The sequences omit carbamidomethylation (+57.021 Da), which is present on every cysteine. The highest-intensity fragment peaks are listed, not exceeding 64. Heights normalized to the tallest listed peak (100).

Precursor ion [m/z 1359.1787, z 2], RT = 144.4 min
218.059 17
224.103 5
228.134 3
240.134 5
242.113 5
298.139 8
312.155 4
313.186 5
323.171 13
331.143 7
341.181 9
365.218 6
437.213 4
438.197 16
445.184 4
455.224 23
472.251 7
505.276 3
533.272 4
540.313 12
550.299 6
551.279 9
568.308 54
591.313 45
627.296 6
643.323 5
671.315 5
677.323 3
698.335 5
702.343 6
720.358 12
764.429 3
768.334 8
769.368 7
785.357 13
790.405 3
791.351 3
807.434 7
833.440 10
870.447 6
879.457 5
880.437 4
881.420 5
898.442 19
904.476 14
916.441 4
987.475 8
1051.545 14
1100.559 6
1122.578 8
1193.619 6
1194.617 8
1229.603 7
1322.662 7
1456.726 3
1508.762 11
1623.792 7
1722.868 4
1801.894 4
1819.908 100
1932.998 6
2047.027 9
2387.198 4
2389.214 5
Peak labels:
mz,ion
365.218,y(3)
591.313,y(5)
720.358,y(6)
833.440,y(7)
904.476,y(8)
1051.545,y(9)
1122.578,y(10)
1193.619,y(11)
1322.662,y(12)
1508.762,y(14)
1623.792,y(15)
1722.868,y(16)
1819.908,y(17)
1932.998,y(18)
2047.027,y(19)
2387.198,y(23)
218.059,b(2)
331.143,b(3)
671.315,b(7)
785.357,b(8)
898.442,b(9)
702.343,y(6)-H2O
1801.894,y(17)-H2O
768.334,b(8)-NH3
880.437,b(9)-H2O
881.420,b(9)-NH3
643.323,a(7)
870.447,a(9)
224.103,internal PGS-H2O
228.134,internal NI
242.113,internal PGS
298.139,internal PEA
312.155,internal PVD
341.181,internal PGSV
455.224,internal PGSVN
568.308,internal PGSVNI
627.296,internal PVDSVE
1194.617,y(11) isotope
Matches: {"GCIPGSVNIPVDSVEAAFALEPEAFK": 0.99}
Mods: only the fixed ones
Precursor error: +0.4 ppm
Intensity explained: 76%
Cleavages seen: 17 of 25
From protein: Thiosulfate sulfurtransferase like domain containing 1 (tstd1, A0A671WG43)
Protein positions: 38-63
Species: Sparus aurata
Measured neutral mass: 2716.343 Da
Order taken from the database: G1-C2, P4-V7, S13-V14, P22-E23, A24-K26

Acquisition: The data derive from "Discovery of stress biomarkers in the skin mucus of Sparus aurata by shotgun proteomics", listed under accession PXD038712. Organism of origin: Sparus aurata. Sample conditions: material: skin mucus; treatment: hypoxia. Peptides were produced with trypsin as the protease. Source instrument: Q Exactive.